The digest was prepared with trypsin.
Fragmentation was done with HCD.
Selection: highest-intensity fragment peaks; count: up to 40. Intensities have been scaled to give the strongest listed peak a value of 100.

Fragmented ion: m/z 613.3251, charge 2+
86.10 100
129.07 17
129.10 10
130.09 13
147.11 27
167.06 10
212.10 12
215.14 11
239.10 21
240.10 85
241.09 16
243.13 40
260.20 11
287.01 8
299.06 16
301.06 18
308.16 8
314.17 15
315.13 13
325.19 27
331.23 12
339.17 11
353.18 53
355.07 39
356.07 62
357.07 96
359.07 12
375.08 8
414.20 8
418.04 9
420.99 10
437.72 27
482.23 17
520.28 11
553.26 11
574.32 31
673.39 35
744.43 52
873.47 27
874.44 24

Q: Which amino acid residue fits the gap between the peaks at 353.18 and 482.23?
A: The two peaks differ by 129.05; this matches glutamate (E), residue mass 129.04.

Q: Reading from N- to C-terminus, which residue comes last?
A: The residue is lysine (K).

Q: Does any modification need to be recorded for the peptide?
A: Yes. Modification entry: cyclisation to pyroglutamate on the N-terminus.

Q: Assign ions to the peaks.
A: 147.11 y1 +K | 260.20 y2 +I | 331.23 y3 +A | 574.32 y5 +NE | 673.39 y6 +V | 744.43 y7 +A | 873.47 y8 +E | 240.10 b2 +(-17.03)-QQ | 353.18 b3 +L | 482.23 b4 +E | 553.26 b5 +A | 129.10 y1-H2O | 130.09 y1-NH3 | 212.10 a2 | 325.19 a3 | 215.14 int(LE-CO) | 243.13 int(LE) | 314.17 int(LEA) | 315.13 int(NEA) | 414.20 int(EAVN) | 86.10 L/I immonium

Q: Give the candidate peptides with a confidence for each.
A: (-17.03)-QQLEAVNEAIK
Match confidence: 99%

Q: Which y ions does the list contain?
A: y1, y2, y3, y5, y6, y7 and y8.

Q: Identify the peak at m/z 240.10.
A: At m/z 240.10 the ion is b2, which denotes the first 2 residues (QQ), charge 1+.